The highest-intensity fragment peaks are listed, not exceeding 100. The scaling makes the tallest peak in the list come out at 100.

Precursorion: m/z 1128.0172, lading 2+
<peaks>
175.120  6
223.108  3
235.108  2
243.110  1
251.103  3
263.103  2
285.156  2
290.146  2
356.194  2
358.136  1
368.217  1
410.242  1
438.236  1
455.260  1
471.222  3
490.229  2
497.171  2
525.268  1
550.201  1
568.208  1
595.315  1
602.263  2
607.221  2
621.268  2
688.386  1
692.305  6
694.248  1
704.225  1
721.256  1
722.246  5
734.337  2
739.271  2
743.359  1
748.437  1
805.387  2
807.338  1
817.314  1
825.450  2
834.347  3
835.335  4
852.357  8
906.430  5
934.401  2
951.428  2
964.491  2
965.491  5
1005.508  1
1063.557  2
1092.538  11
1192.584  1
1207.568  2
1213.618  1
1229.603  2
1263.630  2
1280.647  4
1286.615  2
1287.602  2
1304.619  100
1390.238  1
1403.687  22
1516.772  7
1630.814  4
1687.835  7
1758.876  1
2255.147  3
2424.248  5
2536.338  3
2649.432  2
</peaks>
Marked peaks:
175.120	y1 +R
290.146	y2 +D
490.229	y4 +AE
621.268	y5 +M
692.305	y6 +A
805.387	y7 +I
906.430	y8 +T
1005.508	y9 +V
1092.538	y10 +S
1207.568	y11 +D
1304.619	y12 +P
1403.687	y13 +V
1516.772	y14 +L
1630.814	y15 +N
1687.835	y16 +G
1758.876	y17 +A
251.103	b2 +SY
497.171	b4 +MD
568.208	b5 +A
739.271	b7 +GN
852.357	b8 +L
951.428	b9 +V
1286.615	y12-H2O
1287.602	y12-NH3
550.201	b5-H2O
607.221	b6-H2O
721.256	b7-H2O
722.246	b7-NH3
834.347	b8-H2O
835.335	b8-NH3
934.401	b9-NH3
223.108	a2
243.110	internal-AGN
285.156	internal-GNL
356.194	internal-AGNL
358.136	internal-DAGN
What it could be:
1) SYMDAGNLVPDSVTIAMAEDR (confidence 99%)
Monoisotopic mass: 2254.0246 Da; Mass error: -2.1 ppm; Explained intensity: 79%; Taxon: Streptomyces rimosus; Stretches of unproven order: S1-Y2, M3-D4, A18-E19

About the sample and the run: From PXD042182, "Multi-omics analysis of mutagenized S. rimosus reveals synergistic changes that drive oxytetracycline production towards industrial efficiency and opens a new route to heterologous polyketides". The sample under study is from Streptomyces rimosus subsp. rimosus. The sample: material: cells. Proteins were cut into peptides with trypsin. Data acquired on Q Exactive HF. Multiply charged fragments may be listed at their singly charged m/z, since the data were charge-deconvoluted.